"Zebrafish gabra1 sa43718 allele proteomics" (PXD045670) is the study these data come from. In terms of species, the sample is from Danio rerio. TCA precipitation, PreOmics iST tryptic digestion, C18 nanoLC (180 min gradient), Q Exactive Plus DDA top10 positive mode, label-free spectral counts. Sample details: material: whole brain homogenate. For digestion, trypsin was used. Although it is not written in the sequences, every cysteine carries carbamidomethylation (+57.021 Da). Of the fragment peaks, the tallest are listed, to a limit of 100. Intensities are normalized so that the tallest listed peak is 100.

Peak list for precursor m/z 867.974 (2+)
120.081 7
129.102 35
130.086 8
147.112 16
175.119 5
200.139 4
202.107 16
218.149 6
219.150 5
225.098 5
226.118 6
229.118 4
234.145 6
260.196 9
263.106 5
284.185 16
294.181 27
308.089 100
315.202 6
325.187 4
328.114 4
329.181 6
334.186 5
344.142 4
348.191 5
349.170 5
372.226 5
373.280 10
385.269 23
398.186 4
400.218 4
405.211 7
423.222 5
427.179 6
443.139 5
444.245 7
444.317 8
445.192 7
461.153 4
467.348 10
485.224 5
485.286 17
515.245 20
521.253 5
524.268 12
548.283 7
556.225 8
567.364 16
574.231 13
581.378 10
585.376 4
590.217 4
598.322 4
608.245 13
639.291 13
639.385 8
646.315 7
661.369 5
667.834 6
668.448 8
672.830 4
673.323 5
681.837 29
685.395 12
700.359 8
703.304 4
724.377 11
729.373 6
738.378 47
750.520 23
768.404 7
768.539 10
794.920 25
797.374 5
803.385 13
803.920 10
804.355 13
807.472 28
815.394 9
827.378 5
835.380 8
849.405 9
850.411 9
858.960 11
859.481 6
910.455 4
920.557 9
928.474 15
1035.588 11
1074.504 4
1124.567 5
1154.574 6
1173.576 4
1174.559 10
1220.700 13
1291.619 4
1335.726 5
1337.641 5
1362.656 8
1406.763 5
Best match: KAEADGKDIPEHALLK - near certain, 99%
Theoretical neutral mass: 1733.9312 Da | Explained intensity: 41% | Bond coverage: 13 of 15 | Neutral mass: 1733.933 Da | Stretches of unproven order: G6-K7, P10-E11
Fragment matches:
m/z 129.102: y1-H2O
m/z 130.086: y1-NH3
m/z 147.112: y1
m/z 200.139: b2
m/z 260.196: y2
m/z 329.181: b3
m/z 372.226: a4
m/z 373.280: y3
m/z 400.218: b4
m/z 444.317: y4
m/z 515.245: b5
m/z 548.283: internal PEHAL
m/z 581.378: y5
m/z 646.315: b12^2
m/z 661.369: internal PEHALL
m/z 672.830: b13-H2O^2
m/z 673.323: b13-NH3^2
m/z 681.837: b13^2
m/z 700.359: b7
m/z 729.373: b14-H2O^2
m/z 738.378: b14^2
m/z 768.404: y14^2
m/z 794.920: b15^2
m/z 797.374: b8-H2O
m/z 803.920: y15^2
m/z 807.472: y7
m/z 815.394: b8
m/z 858.960: precursor-H2O^2
m/z 910.455: b9-H2O
m/z 920.557: y8
m/z 928.474: b9
m/z 1035.588: y9
m/z 1154.574: b11
m/z 1220.700: y11
m/z 1291.619: b12
m/z 1335.726: y12
m/z 1362.656: b13
m/z 1406.763: y13